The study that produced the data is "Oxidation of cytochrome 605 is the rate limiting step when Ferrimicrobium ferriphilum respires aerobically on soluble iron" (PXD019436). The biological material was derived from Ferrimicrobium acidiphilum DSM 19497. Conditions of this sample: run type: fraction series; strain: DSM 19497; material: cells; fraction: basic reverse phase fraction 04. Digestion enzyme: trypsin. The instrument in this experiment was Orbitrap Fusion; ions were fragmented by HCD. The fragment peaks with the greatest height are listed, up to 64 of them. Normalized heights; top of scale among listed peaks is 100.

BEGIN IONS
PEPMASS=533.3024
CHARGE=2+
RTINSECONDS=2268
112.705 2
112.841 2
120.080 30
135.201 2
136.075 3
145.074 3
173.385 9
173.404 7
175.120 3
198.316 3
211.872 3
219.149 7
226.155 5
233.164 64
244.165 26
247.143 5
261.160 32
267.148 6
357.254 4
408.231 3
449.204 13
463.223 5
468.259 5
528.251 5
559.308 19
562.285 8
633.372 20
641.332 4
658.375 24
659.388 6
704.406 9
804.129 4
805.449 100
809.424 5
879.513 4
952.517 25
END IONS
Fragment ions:
- y2, 244.165
- y3, 357.254
- y5, 559.308
- y6, 658.375
- y7, 805.449
- y8, 952.517
- b2, 261.160
- b3, 408.231
- y2-18, 226.155
- a2, 233.164
- internal FV-28, 219.149
- internal FV, 247.143
- internal FVSD, 449.204
- Imm-F, 120.080
Peptide candidates: {"IFFVSDIPK": 0.99}
Formula: C53H80N10O13 | Monoisotopic mass: 1064.5906 Da | Explained intensity: 75% | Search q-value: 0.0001 | Source protein: Acetyl-coenzyme A synthetase (acsA3, A0A0D8FSF9) | Neutral mass: 1064.590 Da